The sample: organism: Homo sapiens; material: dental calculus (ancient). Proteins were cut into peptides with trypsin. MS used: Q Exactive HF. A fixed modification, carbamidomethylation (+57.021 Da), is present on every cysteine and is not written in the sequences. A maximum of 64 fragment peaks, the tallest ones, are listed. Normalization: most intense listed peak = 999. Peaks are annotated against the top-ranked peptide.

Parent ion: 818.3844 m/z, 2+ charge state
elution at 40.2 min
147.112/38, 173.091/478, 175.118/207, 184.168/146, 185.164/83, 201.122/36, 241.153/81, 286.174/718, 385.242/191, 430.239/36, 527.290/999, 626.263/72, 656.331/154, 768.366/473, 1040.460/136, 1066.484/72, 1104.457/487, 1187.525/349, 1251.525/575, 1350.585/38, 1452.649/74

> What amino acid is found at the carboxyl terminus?
Arginine, i.e. R.

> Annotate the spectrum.
* 175.12 = y1 +R
* 430.24 = y4 +PGT
* 527.29 = y5 +P
* 656.33 = y6 +E
* 1104.46 = y10
* 1251.53 = y11 +F
* 626.26 = y11^2
* 1350.59 = y12 +V
* 173.09 = b2 +TA
* 286.17 = b3 +L
* 385.24 = b4 +V
* 1040.46 = y10-CH4SO
* 1187.53 = y11-CH4SO

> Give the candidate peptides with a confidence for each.
TALVFGQ(deam)M(ox)DEPPGTR
Conf.: good

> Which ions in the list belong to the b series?
b2, b3 and b4.